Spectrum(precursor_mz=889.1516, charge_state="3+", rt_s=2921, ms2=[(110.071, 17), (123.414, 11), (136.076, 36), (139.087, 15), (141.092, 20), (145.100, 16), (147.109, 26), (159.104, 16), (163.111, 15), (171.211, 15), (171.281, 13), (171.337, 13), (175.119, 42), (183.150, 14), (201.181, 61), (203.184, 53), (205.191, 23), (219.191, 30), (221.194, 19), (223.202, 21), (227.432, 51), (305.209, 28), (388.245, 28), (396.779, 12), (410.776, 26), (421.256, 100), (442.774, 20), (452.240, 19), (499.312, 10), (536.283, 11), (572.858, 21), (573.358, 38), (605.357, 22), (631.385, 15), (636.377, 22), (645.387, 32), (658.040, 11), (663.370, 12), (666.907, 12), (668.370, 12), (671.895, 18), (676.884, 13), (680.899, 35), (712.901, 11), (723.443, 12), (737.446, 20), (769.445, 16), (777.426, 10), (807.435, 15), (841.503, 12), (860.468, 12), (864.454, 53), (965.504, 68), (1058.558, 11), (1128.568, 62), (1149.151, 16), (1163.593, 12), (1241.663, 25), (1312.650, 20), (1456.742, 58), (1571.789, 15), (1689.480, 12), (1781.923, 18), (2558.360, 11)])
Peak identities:
- y1, 175.119
- y3, 421.256
- y4, 536.283
- y7, 807.435
- y8, 864.454
- y9, 965.504
- y10, 1128.568
- y11, 1241.663
- y14, 1456.742
- y15, 1571.789
- y17, 1781.923
- b1, 452.240
- b2²⁺, 442.774
- b5²⁺, 605.357
- b8²⁺, 712.901
- b9²⁺, 769.445
- b7-H2O²⁺, 668.370
- Imm-Y, 136.076
Top hit: (itraq8)-M(ox)K(itraq8)PLDGSALYTGSALDFVR 0.99
Formula: C105[13C]14H193N29[15N]2O35S | Mass error: -2.9 ppm | Bond coverage: 12 of 18 | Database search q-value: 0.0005 | Measured neutral mass: 2664.433 Da | Order not shown by the fragments: P3-L4, G6-A8, S13-L15, F17-V18

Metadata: The sample under study is from Capra hircus. Sample conditions: strain: Anhui white goat; material: ovary; itraq mix: prepubertal and pubertal ovaries. Digestion protease: trypsin. The measurements were made on Q Exactive HF.